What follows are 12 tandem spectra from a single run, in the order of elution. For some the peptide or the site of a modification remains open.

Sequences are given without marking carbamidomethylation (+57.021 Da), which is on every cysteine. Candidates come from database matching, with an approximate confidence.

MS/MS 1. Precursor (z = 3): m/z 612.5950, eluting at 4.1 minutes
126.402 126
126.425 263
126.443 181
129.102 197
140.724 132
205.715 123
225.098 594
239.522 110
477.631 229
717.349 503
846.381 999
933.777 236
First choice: no peptide assigned

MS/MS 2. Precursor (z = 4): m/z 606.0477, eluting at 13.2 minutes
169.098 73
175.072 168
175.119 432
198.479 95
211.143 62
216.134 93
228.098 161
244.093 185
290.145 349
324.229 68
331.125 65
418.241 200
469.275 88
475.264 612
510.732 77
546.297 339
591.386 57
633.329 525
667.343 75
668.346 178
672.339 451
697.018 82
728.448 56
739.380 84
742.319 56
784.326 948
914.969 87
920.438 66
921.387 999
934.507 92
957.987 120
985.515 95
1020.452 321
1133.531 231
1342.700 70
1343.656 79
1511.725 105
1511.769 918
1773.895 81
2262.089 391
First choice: no peptide assigned

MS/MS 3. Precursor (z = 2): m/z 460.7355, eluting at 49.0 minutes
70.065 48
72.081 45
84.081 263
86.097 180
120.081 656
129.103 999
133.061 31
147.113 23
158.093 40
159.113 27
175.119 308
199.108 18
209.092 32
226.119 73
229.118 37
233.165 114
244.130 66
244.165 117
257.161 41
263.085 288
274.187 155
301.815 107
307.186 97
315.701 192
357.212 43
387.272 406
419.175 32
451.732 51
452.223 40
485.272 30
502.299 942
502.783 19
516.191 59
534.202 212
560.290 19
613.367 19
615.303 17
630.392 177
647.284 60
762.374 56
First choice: KEQNM[Oxidation]VR, probability 25% / something unlisted, probability 75%
Fragment matches:
mz,ion
175.12,y1
274.19,y2
647.28,b5
158.09,y1-NH3
257.16,y2-NH3
451.73,precursor-H2O++
452.22,precursor-NH3++
72.08,immonium V
84.08,immonium K-NH3

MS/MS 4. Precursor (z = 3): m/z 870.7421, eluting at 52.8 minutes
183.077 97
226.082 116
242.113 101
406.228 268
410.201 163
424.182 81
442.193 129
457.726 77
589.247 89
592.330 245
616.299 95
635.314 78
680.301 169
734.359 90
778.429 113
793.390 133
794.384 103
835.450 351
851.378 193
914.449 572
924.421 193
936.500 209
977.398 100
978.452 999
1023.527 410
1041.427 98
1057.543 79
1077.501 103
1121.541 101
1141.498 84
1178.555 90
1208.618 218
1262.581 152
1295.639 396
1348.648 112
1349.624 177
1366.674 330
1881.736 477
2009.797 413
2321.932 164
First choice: unassigned

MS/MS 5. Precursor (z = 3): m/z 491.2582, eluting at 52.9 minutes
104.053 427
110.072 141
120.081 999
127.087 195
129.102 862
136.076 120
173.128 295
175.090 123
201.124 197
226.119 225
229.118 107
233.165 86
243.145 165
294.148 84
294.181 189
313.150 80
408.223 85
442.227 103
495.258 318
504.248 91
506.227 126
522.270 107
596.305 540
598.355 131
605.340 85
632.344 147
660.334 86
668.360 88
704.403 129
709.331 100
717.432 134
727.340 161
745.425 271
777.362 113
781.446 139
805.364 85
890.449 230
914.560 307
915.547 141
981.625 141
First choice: no reliable match

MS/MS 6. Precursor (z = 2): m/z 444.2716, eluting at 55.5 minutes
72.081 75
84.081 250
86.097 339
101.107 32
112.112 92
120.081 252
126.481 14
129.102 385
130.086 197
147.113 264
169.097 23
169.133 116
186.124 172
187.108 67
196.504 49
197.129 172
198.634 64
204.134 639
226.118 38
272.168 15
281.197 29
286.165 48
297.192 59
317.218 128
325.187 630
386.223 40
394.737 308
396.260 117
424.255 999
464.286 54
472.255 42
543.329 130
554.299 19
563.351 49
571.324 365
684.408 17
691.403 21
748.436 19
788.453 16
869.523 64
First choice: no peptide assigned

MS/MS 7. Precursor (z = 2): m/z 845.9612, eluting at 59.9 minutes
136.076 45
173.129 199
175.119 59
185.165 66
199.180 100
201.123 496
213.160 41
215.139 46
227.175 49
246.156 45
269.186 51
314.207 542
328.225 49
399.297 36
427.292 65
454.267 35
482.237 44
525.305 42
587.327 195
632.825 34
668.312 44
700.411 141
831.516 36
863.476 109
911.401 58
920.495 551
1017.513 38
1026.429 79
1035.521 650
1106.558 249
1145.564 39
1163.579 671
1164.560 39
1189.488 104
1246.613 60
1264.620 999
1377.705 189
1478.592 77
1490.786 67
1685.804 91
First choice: none found

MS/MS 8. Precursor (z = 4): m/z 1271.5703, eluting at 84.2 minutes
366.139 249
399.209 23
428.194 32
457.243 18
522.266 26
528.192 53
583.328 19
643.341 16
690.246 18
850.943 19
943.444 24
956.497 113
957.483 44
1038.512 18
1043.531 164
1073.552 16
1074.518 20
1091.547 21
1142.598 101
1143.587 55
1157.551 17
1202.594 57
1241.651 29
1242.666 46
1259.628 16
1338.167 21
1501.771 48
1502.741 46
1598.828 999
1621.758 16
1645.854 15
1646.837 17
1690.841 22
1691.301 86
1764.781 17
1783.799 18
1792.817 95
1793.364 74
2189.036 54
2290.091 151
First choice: no peptide assigned

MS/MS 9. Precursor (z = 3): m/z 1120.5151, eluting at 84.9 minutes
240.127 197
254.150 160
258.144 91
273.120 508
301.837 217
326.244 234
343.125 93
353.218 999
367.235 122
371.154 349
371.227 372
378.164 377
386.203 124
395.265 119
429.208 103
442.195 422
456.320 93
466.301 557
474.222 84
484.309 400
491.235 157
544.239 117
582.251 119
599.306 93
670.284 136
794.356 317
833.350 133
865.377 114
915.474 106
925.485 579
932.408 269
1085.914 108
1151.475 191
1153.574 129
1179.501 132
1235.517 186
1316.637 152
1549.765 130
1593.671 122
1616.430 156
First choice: unidentified

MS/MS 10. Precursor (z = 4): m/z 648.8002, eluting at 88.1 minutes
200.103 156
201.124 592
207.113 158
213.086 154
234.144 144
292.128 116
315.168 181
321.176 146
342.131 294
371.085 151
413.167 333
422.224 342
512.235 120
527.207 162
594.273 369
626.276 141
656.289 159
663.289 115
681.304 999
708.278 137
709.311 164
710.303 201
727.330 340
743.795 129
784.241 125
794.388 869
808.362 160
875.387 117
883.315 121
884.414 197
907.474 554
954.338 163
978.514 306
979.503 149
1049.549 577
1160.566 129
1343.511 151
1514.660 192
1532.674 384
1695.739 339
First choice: no reliable match

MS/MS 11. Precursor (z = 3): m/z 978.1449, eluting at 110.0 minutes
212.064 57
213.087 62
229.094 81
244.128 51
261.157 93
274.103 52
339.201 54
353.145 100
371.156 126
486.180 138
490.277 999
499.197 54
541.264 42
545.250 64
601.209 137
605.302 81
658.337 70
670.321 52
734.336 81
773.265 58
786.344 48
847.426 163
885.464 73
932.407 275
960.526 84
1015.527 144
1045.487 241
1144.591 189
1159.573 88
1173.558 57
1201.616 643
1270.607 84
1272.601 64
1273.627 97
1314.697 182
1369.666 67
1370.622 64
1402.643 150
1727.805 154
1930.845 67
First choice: unassigned

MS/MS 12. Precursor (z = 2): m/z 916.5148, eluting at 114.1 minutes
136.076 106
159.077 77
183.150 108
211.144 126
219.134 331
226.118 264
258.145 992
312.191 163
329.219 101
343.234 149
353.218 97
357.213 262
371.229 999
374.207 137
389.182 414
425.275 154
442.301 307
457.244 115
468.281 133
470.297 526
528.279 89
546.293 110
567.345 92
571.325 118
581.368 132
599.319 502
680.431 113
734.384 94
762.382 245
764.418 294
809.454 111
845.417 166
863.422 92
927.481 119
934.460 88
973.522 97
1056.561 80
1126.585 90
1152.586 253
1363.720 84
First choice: no reliable match

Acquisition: The sample derives from Sordaria macrospora. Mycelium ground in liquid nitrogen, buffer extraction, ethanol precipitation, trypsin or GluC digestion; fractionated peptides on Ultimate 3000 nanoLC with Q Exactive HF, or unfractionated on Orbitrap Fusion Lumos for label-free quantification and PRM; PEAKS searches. Sample conditions: strain: R19027 (wild type); genotype: wild type; genome: PRJNA391581; material: mycelium; time: 7 days; medium: BMM liquid medium; method: trypsin digestion, pH 8. The proteins underwent trypsin digestion.